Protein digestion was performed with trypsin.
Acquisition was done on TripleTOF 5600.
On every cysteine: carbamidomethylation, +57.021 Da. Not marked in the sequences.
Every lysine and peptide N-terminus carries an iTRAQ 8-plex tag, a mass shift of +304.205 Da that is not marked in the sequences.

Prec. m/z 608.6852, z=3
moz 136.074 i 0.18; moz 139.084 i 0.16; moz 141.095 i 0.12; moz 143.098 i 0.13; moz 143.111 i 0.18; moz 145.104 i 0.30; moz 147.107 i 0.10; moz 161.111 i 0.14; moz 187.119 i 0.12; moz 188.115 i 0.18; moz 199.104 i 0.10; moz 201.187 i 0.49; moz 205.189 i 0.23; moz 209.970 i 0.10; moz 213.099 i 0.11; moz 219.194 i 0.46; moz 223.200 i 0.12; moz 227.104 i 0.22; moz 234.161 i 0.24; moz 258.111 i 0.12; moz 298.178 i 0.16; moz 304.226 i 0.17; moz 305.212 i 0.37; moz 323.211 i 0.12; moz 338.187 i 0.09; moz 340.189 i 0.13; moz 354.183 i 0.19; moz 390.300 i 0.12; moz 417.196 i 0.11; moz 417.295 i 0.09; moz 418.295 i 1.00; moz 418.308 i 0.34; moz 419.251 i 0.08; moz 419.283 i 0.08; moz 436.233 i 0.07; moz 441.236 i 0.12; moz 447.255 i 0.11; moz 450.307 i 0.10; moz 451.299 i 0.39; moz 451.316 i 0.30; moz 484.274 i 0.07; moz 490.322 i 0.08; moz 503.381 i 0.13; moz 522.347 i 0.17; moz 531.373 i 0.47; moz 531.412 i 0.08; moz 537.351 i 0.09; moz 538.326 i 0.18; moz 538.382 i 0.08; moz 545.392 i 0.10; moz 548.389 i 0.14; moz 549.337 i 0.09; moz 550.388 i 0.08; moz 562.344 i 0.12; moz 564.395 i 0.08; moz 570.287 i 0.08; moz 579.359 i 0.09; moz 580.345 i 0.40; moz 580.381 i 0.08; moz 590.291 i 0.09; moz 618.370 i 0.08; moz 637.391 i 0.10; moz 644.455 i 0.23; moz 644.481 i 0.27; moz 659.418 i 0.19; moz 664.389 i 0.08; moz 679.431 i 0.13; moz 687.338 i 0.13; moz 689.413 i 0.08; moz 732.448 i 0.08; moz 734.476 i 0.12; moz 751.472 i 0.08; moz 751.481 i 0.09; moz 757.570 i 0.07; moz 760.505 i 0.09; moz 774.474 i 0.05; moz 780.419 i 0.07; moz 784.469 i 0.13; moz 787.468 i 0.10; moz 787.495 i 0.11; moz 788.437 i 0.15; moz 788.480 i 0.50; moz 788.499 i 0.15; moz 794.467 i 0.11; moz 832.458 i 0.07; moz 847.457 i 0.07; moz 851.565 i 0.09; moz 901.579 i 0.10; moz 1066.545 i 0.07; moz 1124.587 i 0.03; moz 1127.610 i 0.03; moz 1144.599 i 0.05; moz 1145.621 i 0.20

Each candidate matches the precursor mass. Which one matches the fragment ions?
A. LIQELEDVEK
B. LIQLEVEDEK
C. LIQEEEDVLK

A

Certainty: 0.99
Fragment annotation: 451.316 -> y1 | 679.431 -> y3 | 794.467 -> y4 | 418.295 -> b1 | 531.373 -> b2 | 788.480 -> b4 | 901.579 -> b5 | 1145.621 -> b7 | 562.344 -> y2-H2O | 1127.610 -> b7-H2O | 390.300 -> a1 | 503.381 -> a2 | 484.274 -> internal-IQEL | 305.212 -> cleaved tag